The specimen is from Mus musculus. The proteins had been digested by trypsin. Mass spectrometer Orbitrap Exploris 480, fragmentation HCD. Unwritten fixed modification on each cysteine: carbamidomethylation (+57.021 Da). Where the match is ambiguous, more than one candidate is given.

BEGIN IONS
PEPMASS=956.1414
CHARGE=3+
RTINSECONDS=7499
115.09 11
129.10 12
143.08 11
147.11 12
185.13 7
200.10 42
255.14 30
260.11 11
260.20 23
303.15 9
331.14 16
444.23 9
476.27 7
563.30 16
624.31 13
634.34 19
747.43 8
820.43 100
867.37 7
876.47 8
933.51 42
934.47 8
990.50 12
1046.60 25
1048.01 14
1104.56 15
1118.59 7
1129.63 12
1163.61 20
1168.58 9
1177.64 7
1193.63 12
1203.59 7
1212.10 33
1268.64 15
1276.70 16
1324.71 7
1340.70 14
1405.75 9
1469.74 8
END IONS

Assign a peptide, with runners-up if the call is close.
AAGMLSQLDLFSRNEDLEEIASTDLK
Match confidence: confident

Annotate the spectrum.
- b3, 200.10
- y21^2, 1212.10
- y2, 260.20
- y6, 634.34
- y5, 563.30
- b4, 331.14
- y19^2, 1104.56
- y22^2, 1268.64
- y18^2, 1048.01
- y1-H2O, 129.10
- y1, 147.11
- y17^2, 990.50
- b2, 143.08
- a2, 115.09
- internal AGM, 260.11
- a4, 303.15
- y20^2, 1168.58
- b5, 444.23
- y7, 747.43
- y8, 876.47
- y21-NH3^2, 1203.59
- y10, 1118.59
- y4, 476.27
Apparently also in the isolation window: LAMQEFM[Oxidation]ILPVGASSFR (2+, m/z 956.99): b2 185.13, y6 624.31, y8 820.43, b7 867.37, y9 933.51, y10 1046.60, y11 1193.63, y12 1340.70, y13 1469.74